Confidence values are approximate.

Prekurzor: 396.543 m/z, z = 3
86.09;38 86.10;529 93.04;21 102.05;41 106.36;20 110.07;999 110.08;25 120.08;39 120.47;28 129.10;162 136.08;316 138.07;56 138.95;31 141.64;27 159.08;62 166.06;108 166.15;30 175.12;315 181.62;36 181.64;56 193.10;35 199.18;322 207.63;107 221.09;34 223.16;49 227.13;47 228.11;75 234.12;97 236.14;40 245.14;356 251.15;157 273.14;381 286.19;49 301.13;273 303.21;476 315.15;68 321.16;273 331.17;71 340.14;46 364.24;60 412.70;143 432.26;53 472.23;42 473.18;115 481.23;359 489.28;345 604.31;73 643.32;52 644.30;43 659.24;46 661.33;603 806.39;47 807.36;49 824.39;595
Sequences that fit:
  LIHYGDGEKR	99%
Monoisotopic mass: 1186.6095 Da; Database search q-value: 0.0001; Observed mass: 1186.607 Da; Cleavage: one end was not made by the enzyme
Assignments: 86.10 -> imm(L/I) | 102.05 -> imm(E) | 110.07 -> imm(H) | 136.08 -> imm(Y) | 175.12 -> y1 | 193.10 -> int. YG-CO | 199.18 -> a2 | 207.63 -> y3-H2O^2 | 221.09 -> int. YG | 223.16 -> int. IH-CO | 236.14 -> y4-H2O^2 | 245.14 -> y4^2 | 251.15 -> int. IH | 273.14 -> int. HY-CO | 286.19 -> y2-NH3 | 301.13 -> int. HY | 303.21 -> y2 | 321.16 -> y8^3 | 331.17 -> y6^2 | 364.24 -> b3 | 412.70 -> y7^2 | 432.26 -> y3 | 472.23 -> y8-H2O^2 | 473.18 -> int. HYGD | 481.23 -> y8^2 | 489.28 -> y4 | 604.31 -> y5 | 643.32 -> y6-H2O | 644.30 -> y6-NH3 | 661.33 -> y6 | 806.39 -> y7-H2O | 807.36 -> y7-NH3 | 824.39 -> y7

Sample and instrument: The sample was prepared from Arabidopsis thaliana. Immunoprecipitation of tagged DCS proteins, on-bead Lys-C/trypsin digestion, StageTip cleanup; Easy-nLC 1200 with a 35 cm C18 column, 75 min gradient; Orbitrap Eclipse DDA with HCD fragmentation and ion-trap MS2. Sample conditions: genotype: DCS1 overexpression (YFP tag); treatment: immunoprecipitation bait DCS1 (YFP tag). Protein digestion was performed with trypsin. Ions fragmented via HCD.